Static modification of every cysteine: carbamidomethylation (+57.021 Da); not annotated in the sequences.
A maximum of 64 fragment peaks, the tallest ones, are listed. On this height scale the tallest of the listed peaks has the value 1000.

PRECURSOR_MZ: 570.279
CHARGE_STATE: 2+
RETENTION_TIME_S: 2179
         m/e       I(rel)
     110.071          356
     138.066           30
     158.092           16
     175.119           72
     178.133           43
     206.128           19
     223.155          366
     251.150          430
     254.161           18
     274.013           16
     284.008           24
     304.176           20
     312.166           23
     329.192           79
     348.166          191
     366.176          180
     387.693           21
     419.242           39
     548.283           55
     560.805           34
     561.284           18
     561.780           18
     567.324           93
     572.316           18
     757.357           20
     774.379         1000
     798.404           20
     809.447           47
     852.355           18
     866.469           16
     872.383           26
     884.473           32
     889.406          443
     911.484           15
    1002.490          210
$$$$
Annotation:
y1 +R	175.119
y3 +MI	419.242
y4 +E	548.283
y6 +PE	774.379
y6++	387.693
y7 +D	889.406
y8 +L	1002.490
b2 +HL	251.150
b3 +D	366.176
b7	852.355
y1-NH3	158.092
y6-NH3	757.357
y7-NH3	872.383
b3-H2O	348.166
a2	223.155
imm(H)	110.071
Top candidate: HLDPEEMIR
How sure: very strong
Other possibilities: nothing close
Formula: C48H78N14O16S
Calculated mass: 1138.5441 Da
Explained intensity: 86%
From protein: Transcription elongation factor A protein-like 8 (TCEAL8, Q8IYN2)
Position in protein: 69-77
Species: Homo sapiens

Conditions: Biological source: Homo sapiens. Digested with trypsin. The peptide ions were fragmented by HCD.